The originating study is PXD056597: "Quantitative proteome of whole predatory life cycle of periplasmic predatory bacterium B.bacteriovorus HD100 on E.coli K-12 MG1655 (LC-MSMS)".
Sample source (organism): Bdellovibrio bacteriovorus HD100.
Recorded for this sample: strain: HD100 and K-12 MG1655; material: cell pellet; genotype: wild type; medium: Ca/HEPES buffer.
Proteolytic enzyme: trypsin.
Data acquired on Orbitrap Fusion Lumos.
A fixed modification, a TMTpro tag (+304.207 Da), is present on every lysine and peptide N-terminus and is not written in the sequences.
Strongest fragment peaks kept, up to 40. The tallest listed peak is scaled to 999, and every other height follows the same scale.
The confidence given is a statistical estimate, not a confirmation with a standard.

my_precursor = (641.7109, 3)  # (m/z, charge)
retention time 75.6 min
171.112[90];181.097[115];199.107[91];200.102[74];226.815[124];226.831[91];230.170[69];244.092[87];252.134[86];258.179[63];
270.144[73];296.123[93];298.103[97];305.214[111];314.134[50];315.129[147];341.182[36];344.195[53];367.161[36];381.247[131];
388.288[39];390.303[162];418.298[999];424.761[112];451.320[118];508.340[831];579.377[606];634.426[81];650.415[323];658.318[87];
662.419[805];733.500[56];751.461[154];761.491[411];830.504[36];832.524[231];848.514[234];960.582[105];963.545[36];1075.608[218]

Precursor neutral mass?
That works out to 1922.111 Da: (m/z − 1.00728) × 3.

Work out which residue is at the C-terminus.
Residue: lysine (K).

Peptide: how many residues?
13 amino acid residues.

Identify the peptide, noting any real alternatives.
LPFVAQDPTAAGK - 0.99

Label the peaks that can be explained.
451.320: y1, 508.340: y2, 579.377: y3, 650.415: y4, 751.461: y5, 848.514: y6, 424.761: y6(2+), 963.545: y7, 418.298: b1, 662.419: b3, 761.491: b4, 832.524: b5, 960.582: b6, 1075.608: b7, 830.504: y6-H2O, 390.303: a1, 634.426: a3, 171.112: internal VA, 181.097: internal PT-H2O, 199.107: internal PT, 200.102: internal AQ, 244.092: internal QD, 252.134: internal PTA-H2O, 270.144: internal PTA, 296.123: internal DPT-H2O, 314.134: internal DPT, 315.129: internal AQD, 341.182: internal PTAA, 344.195: internal PFV, 658.318: internal PFVAQD, 305.214: whole tag

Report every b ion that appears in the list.
b1, b3, b4, b5, b6 and b7.

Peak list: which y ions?
y1, y2, y3, y4, y5, y6 and y7.

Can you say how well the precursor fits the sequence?
m/z (calc) = 641.7114; error = -0.7 ppm.

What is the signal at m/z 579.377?
The ion at m/z 579.377 is y3, corresponding to the last 3 residues (AGK), charge 1+.